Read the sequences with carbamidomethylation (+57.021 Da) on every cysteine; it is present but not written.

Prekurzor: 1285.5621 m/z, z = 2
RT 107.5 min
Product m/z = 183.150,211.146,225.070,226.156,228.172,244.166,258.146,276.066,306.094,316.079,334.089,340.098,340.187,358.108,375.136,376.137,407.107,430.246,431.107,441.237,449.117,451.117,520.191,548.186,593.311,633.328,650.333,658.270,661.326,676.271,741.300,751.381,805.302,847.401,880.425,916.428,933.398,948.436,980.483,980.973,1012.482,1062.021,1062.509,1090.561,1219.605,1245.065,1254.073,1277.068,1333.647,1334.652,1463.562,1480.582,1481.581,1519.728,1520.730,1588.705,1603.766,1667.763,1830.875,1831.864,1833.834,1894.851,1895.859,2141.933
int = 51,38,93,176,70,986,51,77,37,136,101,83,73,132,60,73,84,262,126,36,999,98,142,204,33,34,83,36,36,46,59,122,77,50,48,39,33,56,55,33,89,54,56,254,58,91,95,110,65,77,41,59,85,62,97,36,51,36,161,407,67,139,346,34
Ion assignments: 244.17: y2 | 430.25: y3 | 593.31: y4 | 650.33: y5 | 751.38: y6 | 880.43: y7 | 1090.56: y9 | 1219.61: y10 | 1333.65: y11 | 1519.73: y12 | 1894.85: y15 | 334.09: b2 | 449.12: b3 | 548.19: b4 | 1480.58: b11 | 226.16: y2-H2O | 316.08: b2-H2O | 431.11: b3-H2O | 658.27: b5-H2O | 1463.56: b11-NH3 | 306.09: a2 | 520.19: a4 | 183.15: PL-CO internal | 211.15: PL internal | 228.17: VK internal | 276.07: CD internal | 340.19: EPL internal | 375.14: CDV internal | 376.14: PMM[Oxidation] internal | 441.24: PLET internal | 661.33: PLETGY internal | 805.30: PMM[Oxidation]WNE internal | 1334.65: y11 iso1 | 1481.58: b11 iso1 | 1520.73: y12 iso1
Top hit: [Acetyl]-MCDVKPMM[Oxidation]WNEPLETGYWPK
Conf.: about even
Could also be: [Acetyl]-MCDVKPM[Oxidation]MWNEPLETGYWPK, about even
Localization is not certain.

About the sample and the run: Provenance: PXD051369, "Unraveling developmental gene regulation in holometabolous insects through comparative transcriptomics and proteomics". Species of origin: Bombyx mori. Conditions of this sample: material: whole animal; time: pupa, day 3 post-pupation; stage: pupa. Enzymatic digestion was performed using trypsin. Fragmentation: HCD; instrument: Orbitrap Exploris 480.